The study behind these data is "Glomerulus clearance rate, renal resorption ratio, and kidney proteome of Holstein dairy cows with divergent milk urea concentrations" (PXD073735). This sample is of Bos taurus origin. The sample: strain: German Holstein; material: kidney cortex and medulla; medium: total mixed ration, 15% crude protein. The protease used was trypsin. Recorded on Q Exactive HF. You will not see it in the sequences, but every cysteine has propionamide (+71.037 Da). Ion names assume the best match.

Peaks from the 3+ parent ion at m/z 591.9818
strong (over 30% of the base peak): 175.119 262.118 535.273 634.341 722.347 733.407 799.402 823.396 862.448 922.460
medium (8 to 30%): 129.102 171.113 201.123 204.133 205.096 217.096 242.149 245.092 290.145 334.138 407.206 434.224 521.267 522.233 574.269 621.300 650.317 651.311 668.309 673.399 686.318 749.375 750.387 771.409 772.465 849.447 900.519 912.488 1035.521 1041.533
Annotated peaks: 129.102 = y1-H2O, 204.133 = y2, 434.224 = y4, 521.267 = b10^2, 535.273 = y5, 634.341 = y6, 668.309 = b7-H2O, 686.318 = b7, 733.407 = y7, 771.409 = a8, 799.402 = b8, 862.448 = y8, 912.488 = b9, 1041.533 = b10
Proposed peptides:
1. NRPSSGSLIQ[+0.9840]VVTTEGK, 0.99
Mods: deamidation on Q10 | Molecular formula: C74H128N22O28 | Monoisotopic mass: 1772.9268 Da | Intensity explained: 37% | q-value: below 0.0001